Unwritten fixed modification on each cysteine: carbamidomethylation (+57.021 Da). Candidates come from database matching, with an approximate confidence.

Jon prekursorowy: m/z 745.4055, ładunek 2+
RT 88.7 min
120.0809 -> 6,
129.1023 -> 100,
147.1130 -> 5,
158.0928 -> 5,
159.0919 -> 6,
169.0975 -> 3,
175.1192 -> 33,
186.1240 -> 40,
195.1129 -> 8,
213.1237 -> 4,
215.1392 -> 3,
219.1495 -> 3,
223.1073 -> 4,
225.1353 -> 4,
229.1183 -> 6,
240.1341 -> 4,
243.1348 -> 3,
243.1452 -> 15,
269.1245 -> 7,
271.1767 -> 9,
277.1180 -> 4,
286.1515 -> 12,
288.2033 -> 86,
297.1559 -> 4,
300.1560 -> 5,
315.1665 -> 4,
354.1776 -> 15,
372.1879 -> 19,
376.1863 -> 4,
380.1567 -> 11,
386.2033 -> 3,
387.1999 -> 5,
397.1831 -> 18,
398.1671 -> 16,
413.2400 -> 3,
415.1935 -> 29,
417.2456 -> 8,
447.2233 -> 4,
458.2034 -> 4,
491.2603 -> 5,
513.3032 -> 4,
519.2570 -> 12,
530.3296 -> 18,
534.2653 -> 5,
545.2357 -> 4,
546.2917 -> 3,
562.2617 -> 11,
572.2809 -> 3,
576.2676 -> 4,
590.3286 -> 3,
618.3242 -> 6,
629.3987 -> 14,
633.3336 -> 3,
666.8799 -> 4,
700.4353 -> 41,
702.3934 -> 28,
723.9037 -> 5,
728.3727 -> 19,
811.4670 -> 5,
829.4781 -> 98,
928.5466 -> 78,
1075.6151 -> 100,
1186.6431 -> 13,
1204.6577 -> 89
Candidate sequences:
- (+43.01)-GGKEFVEAVLELR - 99%
Modifications: carbamylation on the N-terminus
Molecular formula: C66H108N18O21
Mass error: +1.9 ppm
Explained intensity: 73%
Precursor neutral mass: 1488.796 Da
Stretches of unproven order: G1-G2
Fragment matches:
- 120.0809: immonium F
- 158.0928: y1-NH3
- 175.1192: y1
- 186.1240: int(GK)
- 215.1392: int(LE-CO)
- 229.1183: int(VE)
- 243.1348: int(LE)
- 269.1245: b3-NH3
- 271.1767: y2-NH3
- 277.1180: int(EF)
- 286.1515: b3
- 288.2033: y2
- 297.1559: int(GKE-H2O)
- 300.1560: int(VEA)
- 315.1665: int(GKE)
- 376.1863: int(EFV)
- 387.1999: a4
- 397.1831: b4-H2O
- 398.1671: b4-NH3
- 413.2400: int(EAVL)
- 415.1935: b4
- 417.2456: y3
- 447.2233: int(FVEA)
- 513.3032: y4-NH3
- 530.3296: y4
- 534.2653: a5
- 545.2357: b5-NH3
- 562.2617: b5
- 629.3987: y5
- 666.8799: y11++
- 700.4353: y6
- 811.4670: y7-H2O
- 829.4781: y7
- 928.5466: y8
- 1075.6151: y9
- 1186.6431: y10-H2O
- 1204.6577: y10

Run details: Material from Homo sapiens was analysed. Sample details: clinical group: histologically normal; time: fetal; material: heart; extract: basic reversed-phase peptide fractionation; method: basic reversed-phase fractionation, LTQ Orbitrap Elite; fraction: 10. Enzyme used for proteolysis: trypsin. Peptide fragmentation: HCD.